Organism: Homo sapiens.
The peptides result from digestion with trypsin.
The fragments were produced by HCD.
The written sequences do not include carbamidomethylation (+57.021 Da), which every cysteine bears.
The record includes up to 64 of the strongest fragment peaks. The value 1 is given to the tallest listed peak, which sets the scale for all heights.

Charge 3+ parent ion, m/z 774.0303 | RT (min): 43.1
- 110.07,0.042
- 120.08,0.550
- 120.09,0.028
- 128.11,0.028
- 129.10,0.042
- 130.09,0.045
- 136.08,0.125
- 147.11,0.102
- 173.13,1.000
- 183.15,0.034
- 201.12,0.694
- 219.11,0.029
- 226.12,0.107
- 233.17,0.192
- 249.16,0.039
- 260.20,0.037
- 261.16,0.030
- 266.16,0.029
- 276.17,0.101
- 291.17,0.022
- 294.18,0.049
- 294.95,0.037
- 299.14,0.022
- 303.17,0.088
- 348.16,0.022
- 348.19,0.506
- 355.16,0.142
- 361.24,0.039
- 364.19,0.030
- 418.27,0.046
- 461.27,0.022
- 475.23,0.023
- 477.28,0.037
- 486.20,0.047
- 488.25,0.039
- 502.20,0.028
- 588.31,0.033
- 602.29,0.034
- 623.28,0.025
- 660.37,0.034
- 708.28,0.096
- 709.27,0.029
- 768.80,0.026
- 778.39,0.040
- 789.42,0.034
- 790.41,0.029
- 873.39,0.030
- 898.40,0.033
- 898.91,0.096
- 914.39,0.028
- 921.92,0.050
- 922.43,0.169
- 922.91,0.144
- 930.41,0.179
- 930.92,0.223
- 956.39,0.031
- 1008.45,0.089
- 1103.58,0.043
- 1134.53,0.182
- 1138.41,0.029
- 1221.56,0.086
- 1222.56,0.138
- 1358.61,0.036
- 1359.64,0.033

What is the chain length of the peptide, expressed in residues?
Number of residues: 20.

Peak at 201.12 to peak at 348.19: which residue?
A residue mass of 147.07, that of phenylalanine (F), matches the observed gap of 147.07.

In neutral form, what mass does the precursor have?
By the relation M = (m/z − 1.00728) × 3, M is 2319.069 Da.

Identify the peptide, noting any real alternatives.
SIFIPQEM[+15.9949]HSTEDENQGTIK [0.99]

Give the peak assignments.
  147.11 y1
  260.20 y2
  361.24 y3
  418.27 y4
  660.37 y6
  789.42 y7
  1134.53 y10
  1221.56 y11
  1358.61 y12
  930.41 y16^2
  201.12 b2
  348.19 b3
  461.27 b4
  129.10 y1-H2O
  130.09 y1-NH3
  602.29 y11-H2O^2
  921.92 y16-NH3^2
  173.13 a2
  226.12 internal PQ
  233.17 internal IF-CO
  261.16 internal IF
  355.16 internal PQE
  502.20 internal PQEM[+15.9949]
  110.07 imm. H
  120.08 imm. F
  930.92 y16^2 iso1